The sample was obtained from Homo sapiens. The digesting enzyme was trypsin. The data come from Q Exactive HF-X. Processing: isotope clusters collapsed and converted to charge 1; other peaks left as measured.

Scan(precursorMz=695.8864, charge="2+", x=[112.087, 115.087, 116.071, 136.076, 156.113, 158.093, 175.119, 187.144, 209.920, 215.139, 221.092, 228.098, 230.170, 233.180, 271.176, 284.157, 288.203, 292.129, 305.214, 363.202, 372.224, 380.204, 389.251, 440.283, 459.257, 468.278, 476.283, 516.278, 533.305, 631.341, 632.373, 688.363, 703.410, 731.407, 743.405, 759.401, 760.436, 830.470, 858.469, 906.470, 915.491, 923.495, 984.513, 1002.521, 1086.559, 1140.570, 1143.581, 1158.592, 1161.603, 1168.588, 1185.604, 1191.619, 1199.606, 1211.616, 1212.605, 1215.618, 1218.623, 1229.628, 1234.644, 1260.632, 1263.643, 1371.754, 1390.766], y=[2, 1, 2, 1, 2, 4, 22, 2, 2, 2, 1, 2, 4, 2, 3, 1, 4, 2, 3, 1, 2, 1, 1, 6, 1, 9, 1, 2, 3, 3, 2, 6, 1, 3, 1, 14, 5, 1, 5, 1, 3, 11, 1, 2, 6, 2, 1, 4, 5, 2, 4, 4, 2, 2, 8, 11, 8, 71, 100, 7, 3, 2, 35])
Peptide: [+304.2071]-YYGAVGSTLR - almost certain
Chemical formula: C57[13C]7H100N14[15N]2O18
Calculated mass: 1389.7577 Da
Error: +0.4 ppm
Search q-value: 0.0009
Protein match: Titin (TTN, Q8WZ42)
Residues: 31565-31574
Organism: Homo sapiens
Order not fixed by the main ion series: none
Fragment ions: {"R-NH3 immonium": 112.09, "Y immonium": 136.08, "y(1)-NH3": 158.09, "y(1)": 175.12, "y(2)-NH3": 271.18, "y(2)": 288.20, "internal YGA": 292.13, "tag ion": 305.21, "y(3)-NH3": 372.22, "y(3)": 389.25, "a(1)": 440.28, "y(4)-NH3": 459.26, "b(1)": 468.28, "y(4)": 476.28, "y(5)-NH3": 516.28, "y(5)": 533.31, "b(2)": 631.34, "y(6)": 632.37, "b(3)": 688.36, "y(7)": 703.41, "a(4)": 731.41, "y(8)-NH3": 743.41, "b(4)": 759.40, "y(8)": 760.44, "a(5)": 830.47, "b(5)": 858.47, "y(9)-NH3": 906.47, "b(6)": 915.49, "y(9)": 923.50, "b(7)-H2O": 984.51, "b(7)": 1002.52, "parent": 1390.77}